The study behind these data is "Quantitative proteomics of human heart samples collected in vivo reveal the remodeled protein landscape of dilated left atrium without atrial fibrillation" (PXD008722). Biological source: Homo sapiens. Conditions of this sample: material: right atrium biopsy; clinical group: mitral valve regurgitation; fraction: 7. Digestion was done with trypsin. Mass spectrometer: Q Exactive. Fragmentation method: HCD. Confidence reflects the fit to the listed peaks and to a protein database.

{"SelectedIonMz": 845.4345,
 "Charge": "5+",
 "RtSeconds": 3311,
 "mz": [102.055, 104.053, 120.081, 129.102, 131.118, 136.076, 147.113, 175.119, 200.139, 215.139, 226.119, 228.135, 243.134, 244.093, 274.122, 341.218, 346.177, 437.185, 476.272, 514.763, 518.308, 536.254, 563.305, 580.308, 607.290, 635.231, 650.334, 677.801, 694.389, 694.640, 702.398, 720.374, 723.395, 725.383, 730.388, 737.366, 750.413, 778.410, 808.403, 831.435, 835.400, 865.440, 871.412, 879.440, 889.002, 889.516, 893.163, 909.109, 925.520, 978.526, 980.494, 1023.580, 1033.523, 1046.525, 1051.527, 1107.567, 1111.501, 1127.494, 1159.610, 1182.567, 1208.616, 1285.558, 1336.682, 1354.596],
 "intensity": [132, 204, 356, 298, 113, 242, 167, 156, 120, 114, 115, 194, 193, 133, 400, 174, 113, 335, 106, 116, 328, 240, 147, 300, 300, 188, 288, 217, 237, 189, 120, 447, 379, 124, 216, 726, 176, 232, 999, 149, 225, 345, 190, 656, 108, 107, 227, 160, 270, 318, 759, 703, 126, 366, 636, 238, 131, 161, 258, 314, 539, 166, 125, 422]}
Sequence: ERFSPLTTNLINLLAENGRLSNTQGVVSAFSTM[+15.9949]M[+15.9949]SVHR (60%)
Measured neutral mass: 4222.136 Da
Peak annotations: 175.119 (y1), 1127.494 (y9), 1285.558 (y11), 730.388 (b6), 831.435 (b7), 1046.525 (b9), 1159.610 (b10), 580.308 (b10++), 750.413 (b13++), 514.763 (b9-H2O++), 102.055 (a1), 104.053 (imm(M)), 120.081 (imm(F))